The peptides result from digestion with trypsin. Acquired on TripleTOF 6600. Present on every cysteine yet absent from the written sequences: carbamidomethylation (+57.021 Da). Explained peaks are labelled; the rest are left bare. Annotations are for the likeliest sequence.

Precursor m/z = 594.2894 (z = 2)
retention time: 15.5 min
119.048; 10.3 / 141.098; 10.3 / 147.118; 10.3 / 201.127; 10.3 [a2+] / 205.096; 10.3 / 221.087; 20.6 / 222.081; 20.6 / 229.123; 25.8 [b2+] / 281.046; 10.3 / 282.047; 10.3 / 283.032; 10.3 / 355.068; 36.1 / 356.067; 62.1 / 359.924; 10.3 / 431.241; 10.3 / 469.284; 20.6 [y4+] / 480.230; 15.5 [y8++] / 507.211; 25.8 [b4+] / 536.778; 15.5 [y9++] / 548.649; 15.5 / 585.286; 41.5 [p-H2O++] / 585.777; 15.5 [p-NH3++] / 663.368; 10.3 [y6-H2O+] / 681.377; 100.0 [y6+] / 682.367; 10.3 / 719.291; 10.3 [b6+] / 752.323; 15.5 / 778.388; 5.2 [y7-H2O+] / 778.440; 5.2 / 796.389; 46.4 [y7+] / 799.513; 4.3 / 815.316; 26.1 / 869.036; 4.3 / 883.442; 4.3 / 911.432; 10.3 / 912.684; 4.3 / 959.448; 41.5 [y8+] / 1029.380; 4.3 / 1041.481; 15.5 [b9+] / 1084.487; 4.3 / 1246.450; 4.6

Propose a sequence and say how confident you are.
{"DLYDPDHGKK": "99%"}

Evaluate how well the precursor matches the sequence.
Error in ppm: +2.0 (calculated m/z 594.2882).

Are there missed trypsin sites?
1, C-terminal to K9.

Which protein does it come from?
sulfate adenylyltransferase (CEY00_Acc04563, A0A2R6RMK9), residues 378 to 387; the same sequence is also encoded elsewhere (other genes: 1).